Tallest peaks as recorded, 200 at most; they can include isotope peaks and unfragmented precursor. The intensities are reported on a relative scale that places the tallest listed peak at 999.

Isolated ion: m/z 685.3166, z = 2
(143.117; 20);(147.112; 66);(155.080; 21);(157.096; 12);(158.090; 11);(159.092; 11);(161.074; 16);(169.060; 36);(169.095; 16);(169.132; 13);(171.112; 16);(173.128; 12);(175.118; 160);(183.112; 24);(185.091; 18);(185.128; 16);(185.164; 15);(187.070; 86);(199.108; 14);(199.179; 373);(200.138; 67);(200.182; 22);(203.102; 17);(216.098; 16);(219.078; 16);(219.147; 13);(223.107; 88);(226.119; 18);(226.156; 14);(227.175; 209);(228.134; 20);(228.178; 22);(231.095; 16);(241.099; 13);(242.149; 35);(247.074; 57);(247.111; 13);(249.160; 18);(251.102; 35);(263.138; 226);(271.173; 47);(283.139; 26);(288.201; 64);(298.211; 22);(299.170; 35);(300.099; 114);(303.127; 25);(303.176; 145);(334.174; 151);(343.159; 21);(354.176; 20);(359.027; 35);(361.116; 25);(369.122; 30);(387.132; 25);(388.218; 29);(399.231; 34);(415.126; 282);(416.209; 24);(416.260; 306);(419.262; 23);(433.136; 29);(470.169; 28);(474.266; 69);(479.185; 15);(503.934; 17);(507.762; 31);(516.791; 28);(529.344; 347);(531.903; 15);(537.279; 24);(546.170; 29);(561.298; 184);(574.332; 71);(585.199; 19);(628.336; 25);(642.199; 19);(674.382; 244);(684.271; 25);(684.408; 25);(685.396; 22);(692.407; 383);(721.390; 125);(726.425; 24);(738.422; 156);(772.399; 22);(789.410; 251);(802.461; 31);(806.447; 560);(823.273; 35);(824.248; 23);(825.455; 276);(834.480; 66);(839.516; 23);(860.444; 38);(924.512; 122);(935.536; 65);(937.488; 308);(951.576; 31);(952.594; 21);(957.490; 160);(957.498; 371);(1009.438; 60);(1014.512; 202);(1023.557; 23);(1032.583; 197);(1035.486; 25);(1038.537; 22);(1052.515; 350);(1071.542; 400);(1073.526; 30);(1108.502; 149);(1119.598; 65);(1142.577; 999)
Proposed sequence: EGMDMNYIIQR
Est. probability: 0.99
Runners-up: none in contention
Monoisotopic mass: 1368.6166 Da | Precursor mass error: +1.5 ppm | Explained intensity: 32% | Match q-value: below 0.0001 | Protein's organism: Homo sapiens
What each peak is:
m/z 158.090: y1-NH3
m/z 169.060: b2-H2O
m/z 175.118: y1
m/z 187.070: b2
m/z 300.099: b3-H2O
m/z 303.176: y2
m/z 361.116: internal-DMN
m/z 399.231: y3-NH3
m/z 415.126: b4-H2O
m/z 416.260: y3
m/z 433.136: b4
m/z 529.344: y4
m/z 546.170: b5-H2O
m/z 692.407: y5
m/z 806.447: y6
m/z 823.273: b7-H2O
m/z 824.248: b7-NH3
m/z 937.488: y7
m/z 1035.486: y8-NH3
m/z 1052.515: y8

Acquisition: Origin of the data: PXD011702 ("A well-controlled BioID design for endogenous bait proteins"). In terms of species, the sample is from Homo sapiens. Sample details: strain: HCT116; material: cells; treatment: doxorubicin and biotin; dose: doxorubicin 1 µM; biotin 50 µM; time: 24 h; medium: McCoy's 5A with dialyzed FBS; extract: streptavidin enrichment of biotinylated proteins. Enzyme: trypsin. Instrument | Q Exactive. Note that fragments of known charge are reported as if singly charged.